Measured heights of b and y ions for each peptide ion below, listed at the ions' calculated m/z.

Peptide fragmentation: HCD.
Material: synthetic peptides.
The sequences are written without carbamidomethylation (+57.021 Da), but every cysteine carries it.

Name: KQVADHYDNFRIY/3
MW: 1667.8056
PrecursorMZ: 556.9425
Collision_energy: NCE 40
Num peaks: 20
182.0812 22 y1
257.1608 8 b2
295.1652 6 y2
340.1797 6 b6 2+
356.2292 5 b3
414.2060 6 y6 2+
427.2664 4 b4
451.2664 13 y3
542.2933 27 b5
564.2671 34 y8 2+
598.3348 21 y4
621.7805 10 y9 2+
657.2991 12 y10 2+
706.8333 10 y11 2+
712.3777 84 y5
827.4046 100 y6
990.4680 88 y7
1127.5269 25 y8
1242.5538 9 y9
1313.5909 9 y10

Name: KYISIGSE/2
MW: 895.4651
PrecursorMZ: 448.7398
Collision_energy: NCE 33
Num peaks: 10
148.0604 100 y1
235.0925 41 y2
292.1139 13 y3
292.1656 8 b2
405.1980 2 y4
405.2496 20 b3
492.2816 20 b4
605.3657 12 b5
662.3872 11 b6
749.4192 4 b7

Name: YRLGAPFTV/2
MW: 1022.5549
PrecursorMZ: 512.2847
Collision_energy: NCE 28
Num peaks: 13
118.0863 16 y1
219.1339 50 y2
320.1717 3 b2
329.6872 33 b6 2+
366.2024 1 y3
403.2214 6 b7 2+
453.7452 24 b8 2+
463.2551 8 y4
490.2773 2 b4
561.3143 59 b5
658.3671 3 b6
805.4355 100 b7
906.4832 28 b8

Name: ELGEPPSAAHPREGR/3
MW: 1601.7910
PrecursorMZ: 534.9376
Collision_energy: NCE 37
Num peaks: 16
175.1190 6 y1
232.1404 8 y2
243.1339 5 b2
300.1554 3 b3
376.2015 1 y6 2+
411.7201 3 y7 2+
447.2386 4 y8 2+
490.7547 10 y9 2+
526.2507 3 b5
539.2811 55 y10 2+
587.8074 100 y11 2+
614.3369 5 y5
652.3287 3 y12 2+
680.8395 17 y13 2+
980.5021 1 y9
1077.5548 3 y10

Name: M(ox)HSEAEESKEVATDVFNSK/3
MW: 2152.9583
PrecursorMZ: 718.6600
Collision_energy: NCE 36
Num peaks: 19
147.1128 53 y1
234.1448 60 y2
285.1016 100 b2
348.1878 49 y3
372.1336 22 b3
495.2562 72 y4
501.1762 12 b4
572.2133 32 b5
587.7377 26 b10 2+
594.3246 50 y5
637.2719 13 b11 2+
701.2559 24 b6
709.3515 29 y6
810.3992 46 y7
830.2985 37 b7
881.4363 79 y8
917.3306 9 b8
980.5048 44 y9
1109.5474 29 y10

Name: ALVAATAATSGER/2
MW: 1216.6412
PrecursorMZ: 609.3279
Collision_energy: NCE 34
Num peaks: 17
175.1190 14 y1
185.1284 100 b2
284.1969 57 b3
304.1616 1 y2
355.2340 21 b4
361.1830 7 y3
396.6960 1 y8 2+
426.2711 6 b5
448.2150 11 y4
527.3188 2 b6
549.2627 23 y5
620.2998 47 y6
691.3369 48 y7
792.3846 71 y8
863.4218 64 y9
934.4589 82 y10
1033.5272 23 y11

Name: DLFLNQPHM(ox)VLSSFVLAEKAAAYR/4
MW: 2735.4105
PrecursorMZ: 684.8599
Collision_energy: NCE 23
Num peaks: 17
229.1183 31 b2
376.1867 22 b3
489.2708 6 b4
603.3137 1 b5
637.0049 3 y17 3+
663.3643 1 y12 2+
669.3558 30 y18 3+
706.3556 5 b12 2+
706.8802 3 y13 2+
712.0420 6 y19 3+
731.3723 3 b6
750.0563 44 y20 3+
763.4223 1 y14 2+
787.7510 57 y21 3+
836.7738 100 y22 3+
886.4742 1 y16 2+
1003.5300 3 y18 2+

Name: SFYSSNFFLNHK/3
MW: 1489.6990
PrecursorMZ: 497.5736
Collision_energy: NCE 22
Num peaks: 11
235.1077 14 b2
398.2146 2 y3
460.2429 1 y7 2+
503.7589 7 y8 2+
511.2987 3 y4
547.2749 22 y9 2+
628.8066 100 y10 2+
658.3671 5 y5
702.3408 3 y11 2+
805.4355 2 y6
1006.5105 2 y8

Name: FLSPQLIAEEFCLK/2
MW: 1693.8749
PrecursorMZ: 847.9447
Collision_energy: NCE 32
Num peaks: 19
147.1128 11 y1
260.1969 10 y2
261.1598 61 b2
348.1918 14 b3
420.2275 23 y3
567.2960 26 y4
573.3031 5 b5
674.3525 59 y11 2+
686.3872 7 b6
696.3385 22 y5
717.8685 5 y12 2+
799.4713 2 b7
825.3811 32 y6
896.4182 100 y7
1009.5023 85 y8
1122.5863 69 y9
1250.6449 15 y10
1347.6978 37 y11
1434.7297 21 y12

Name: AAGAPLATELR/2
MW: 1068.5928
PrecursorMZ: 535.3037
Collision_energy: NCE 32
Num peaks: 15
143.0815 10 b2
175.1190 3 y1
200.1030 46 b3
271.1401 15 b4
288.2030 6 y2
400.2372 42 y7 2+
417.2456 2 y3
435.7558 2 y8 2+
481.2769 1 b6
518.2933 6 y4
589.3304 19 y5
702.4145 10 y6
799.4672 100 y7
870.5043 1 y8
927.5258 17 y9